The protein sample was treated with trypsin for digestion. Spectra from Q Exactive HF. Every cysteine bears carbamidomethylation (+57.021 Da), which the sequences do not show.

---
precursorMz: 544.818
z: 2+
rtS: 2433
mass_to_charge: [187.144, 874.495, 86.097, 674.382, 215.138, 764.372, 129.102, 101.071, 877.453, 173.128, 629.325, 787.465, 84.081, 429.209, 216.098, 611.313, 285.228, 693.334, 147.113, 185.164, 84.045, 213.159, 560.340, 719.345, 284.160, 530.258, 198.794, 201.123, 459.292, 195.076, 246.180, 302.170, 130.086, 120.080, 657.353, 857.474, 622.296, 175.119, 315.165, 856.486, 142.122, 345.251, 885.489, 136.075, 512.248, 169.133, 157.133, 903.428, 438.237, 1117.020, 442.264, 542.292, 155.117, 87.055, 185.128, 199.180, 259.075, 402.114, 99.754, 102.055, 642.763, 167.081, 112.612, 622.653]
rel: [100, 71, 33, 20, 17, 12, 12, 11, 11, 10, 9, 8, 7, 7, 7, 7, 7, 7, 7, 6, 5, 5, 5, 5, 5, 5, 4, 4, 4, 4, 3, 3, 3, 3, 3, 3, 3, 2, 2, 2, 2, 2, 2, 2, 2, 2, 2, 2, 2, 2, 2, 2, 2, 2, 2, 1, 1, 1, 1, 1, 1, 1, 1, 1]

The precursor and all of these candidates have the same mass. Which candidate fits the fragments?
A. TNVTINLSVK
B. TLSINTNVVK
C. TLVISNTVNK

Candidate B. Per candidate, the matched b and y ions number 5 for A, 10 for B and 3 for C.

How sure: almost certain, 99%
Peaks accounted for: 147.113 [y1 +K], 246.180 [y2 +V], 345.251 [y3 +V], 459.292 [y4 +N], 560.340 [y5 +T], 674.382 [y6 +N], 787.465 [y7 +I], 874.495 [y8 +S], 215.138 [b2 +TL], 302.170 [b3 +S], 129.102 [y1-H2O], 130.086 [y1-NH3], 442.264 [y4-NH3], 657.353 [y6-NH3], 856.486 [y8-H2O], 857.474 [y8-NH3], 284.160 [b3-H2O], 187.144 [a2], 173.128 [internal LS-CO], 201.123 [internal LS], 216.098 [internal NT], 315.165 [internal SIN], 429.209 [internal NTNV], 84.081 [imm K-NH3], 86.097 [imm L/I], 87.055 [imm N]